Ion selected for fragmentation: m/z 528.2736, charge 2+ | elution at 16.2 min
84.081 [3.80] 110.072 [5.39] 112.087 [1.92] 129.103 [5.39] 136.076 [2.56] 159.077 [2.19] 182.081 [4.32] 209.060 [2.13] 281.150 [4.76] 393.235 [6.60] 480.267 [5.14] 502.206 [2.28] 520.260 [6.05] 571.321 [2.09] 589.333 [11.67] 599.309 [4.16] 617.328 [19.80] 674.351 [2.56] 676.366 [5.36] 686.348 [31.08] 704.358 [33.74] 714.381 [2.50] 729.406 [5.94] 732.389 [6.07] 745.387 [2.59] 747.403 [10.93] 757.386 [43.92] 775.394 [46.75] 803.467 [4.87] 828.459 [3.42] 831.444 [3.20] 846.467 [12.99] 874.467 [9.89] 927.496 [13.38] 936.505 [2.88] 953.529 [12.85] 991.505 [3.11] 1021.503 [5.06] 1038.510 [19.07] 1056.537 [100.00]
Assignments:
182.081  y1
281.150  y2
393.235  b3
480.267  b4
617.328  b5
704.358  b6
775.394  b7
874.467  b8
599.309  b5-H2O
686.348  b6-H2O
757.386  b7-H2O
589.333  a5
676.366  a6
747.403  a7
846.467  a8
159.077  internal-SA
110.072  imm H
112.087  imm R-NH3
136.076  imm Y
Rank 1: RVHSHSAVY, high
PTMs: none
Chemical formula: C46H70N16O13
Bond coverage: 6 of 8
Protein match: Serine palmitoyltransferase 3 (SPTLC3, Q9NUV7)
Species: Homo sapiens
Neutral mass: 1054.533 Da
Order not fixed by the main ion series: R1-H3

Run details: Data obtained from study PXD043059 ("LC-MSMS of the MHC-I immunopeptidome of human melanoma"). Sample source (organism): Homo sapiens. Sample conditions: extract: MHC class I immunoprecipitated peptides. Digestion enzyme: none used. MS used: orbitrap.